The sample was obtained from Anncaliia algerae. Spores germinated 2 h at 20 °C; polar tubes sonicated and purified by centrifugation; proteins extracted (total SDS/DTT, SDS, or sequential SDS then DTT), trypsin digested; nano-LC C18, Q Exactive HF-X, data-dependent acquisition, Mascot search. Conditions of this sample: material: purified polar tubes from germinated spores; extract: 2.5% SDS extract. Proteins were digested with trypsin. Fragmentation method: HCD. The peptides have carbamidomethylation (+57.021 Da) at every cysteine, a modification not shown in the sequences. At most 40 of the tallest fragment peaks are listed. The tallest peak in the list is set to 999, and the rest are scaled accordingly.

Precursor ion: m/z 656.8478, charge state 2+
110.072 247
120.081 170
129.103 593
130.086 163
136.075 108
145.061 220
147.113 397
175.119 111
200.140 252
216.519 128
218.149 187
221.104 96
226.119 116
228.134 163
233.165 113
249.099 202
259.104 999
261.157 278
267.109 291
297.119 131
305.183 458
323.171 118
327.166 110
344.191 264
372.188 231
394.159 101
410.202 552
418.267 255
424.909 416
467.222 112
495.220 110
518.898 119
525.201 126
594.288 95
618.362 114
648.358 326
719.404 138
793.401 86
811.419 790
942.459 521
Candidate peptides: {"IDEHVTPFLNK": "very strong"}
Modifications: none; Molecular formula: C60H93N15O18; Precursor mass error: -1.0 ppm; Matched intensity: 24%; Bonds covered: 5 of 10; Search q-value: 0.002; Organism: Anncaliia algerae; Precursor neutral mass: 1311.681 Da; Order not shown by the fragments: I1-H4, P7-L9
Fragment ions: 129.103 is y1-H2O, 147.113 is y1, 261.157 is y2, 110.072 is imm. H, 120.081 is imm. F, 130.086 is y1-NH3, 719.404 is y6, 618.362 is y5, 467.222 is a4, 495.220 is b4, 594.288 is b5